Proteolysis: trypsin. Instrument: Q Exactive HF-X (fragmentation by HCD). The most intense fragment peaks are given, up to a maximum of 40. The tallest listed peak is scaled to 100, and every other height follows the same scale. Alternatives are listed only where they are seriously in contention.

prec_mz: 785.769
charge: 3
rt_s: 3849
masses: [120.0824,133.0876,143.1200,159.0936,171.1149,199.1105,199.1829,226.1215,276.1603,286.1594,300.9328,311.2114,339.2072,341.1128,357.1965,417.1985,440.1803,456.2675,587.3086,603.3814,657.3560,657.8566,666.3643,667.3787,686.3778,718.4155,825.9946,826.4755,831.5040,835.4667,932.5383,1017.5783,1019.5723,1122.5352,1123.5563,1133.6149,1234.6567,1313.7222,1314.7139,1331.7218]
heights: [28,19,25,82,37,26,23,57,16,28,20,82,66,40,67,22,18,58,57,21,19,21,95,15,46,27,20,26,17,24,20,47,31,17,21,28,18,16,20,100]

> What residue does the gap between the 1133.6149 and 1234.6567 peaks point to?
A difference of 101.0418 is observed; it matches threonine (T), residue mass 101.0477.

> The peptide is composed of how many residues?
22 amino acid residues.

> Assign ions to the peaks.
a2	143.1200
immonium W	159.0936
b2	171.1149
internal PT	199.1105
internal PAG	226.1215
y2	276.1603
internal VW	286.1594
internal PAGI	339.2072
b3	357.1965
internal WVM	417.1985
b4	456.2675
b5	587.3086
y5	603.3814
y12-H2O++	657.3560
y12-NH3++	657.8566
y12++	666.3643
b6	686.3778
y6	718.4155
y7	831.5040
y16++	835.4667
y8	932.5383
y9	1019.5723
y10	1133.6149
y11	1234.6567
y12-H2O	1313.7222
y12-NH3	1314.7139
y12	1331.7218

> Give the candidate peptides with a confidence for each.
AVWVMVPAGIPTNSTIDTLIEK
How sure: 0.99
Also possible: none in contention

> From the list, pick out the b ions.
b2, b3, b4, b5 and b6.

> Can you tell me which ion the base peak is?
Ion: y12. m/z: 1331.7218. Corresponds to the last 12 residues (PTNSTIDTLIEK), charge 1+.